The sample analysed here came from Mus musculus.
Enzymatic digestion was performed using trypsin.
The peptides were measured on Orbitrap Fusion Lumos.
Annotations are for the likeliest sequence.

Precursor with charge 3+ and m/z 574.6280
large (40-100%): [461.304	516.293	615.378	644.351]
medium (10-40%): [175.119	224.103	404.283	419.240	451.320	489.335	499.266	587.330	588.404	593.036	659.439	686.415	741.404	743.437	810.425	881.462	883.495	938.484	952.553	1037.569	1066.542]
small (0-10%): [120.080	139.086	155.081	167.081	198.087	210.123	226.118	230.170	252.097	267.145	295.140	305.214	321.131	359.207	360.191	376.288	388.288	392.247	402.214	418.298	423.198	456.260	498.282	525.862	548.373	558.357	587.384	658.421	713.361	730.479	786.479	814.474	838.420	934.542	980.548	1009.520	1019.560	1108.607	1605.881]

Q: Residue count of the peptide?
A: The peptide is 15 residues long.

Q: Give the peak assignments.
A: y1 at 175.119, y3 at 419.240, y3++ at 210.123, y4 at 516.293, y5 at 587.330, y6 at 644.351, y7 at 741.404, b1 at 404.283, b2 at 461.304, b3 at 558.357, b4 at 615.378, b5 at 686.415, b6 at 743.437, b7 at 814.474, y3-NH3 at 402.214, y4-H2O at 498.282, y4-NH3 at 499.266, y8-H3PO4 at 810.425, y9-H3PO4 at 881.462, y10-H3PO4 at 938.484, y11-H3PO4 at 1009.520, y12-H3PO4 at 1066.542, b8-H3PO4 at 883.495, b9-H3PO4 at 980.548, b10-H3PO4 at 1037.569, b11-H3PO4 at 1108.607, a1 at 376.288, a4 at 587.384, a5 at 658.421, a7 at 786.479, internal GP at 155.081, internal PGA at 226.118, immonium F at 120.080, intact tag at 305.214

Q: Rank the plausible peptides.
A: {"[TMTpro]-VGPGAGAS[Phospho]PGAPPFR": "99%"}

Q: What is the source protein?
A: Gem-associated protein 5 (Gemin5, Q8BX17), residues 41 to 55.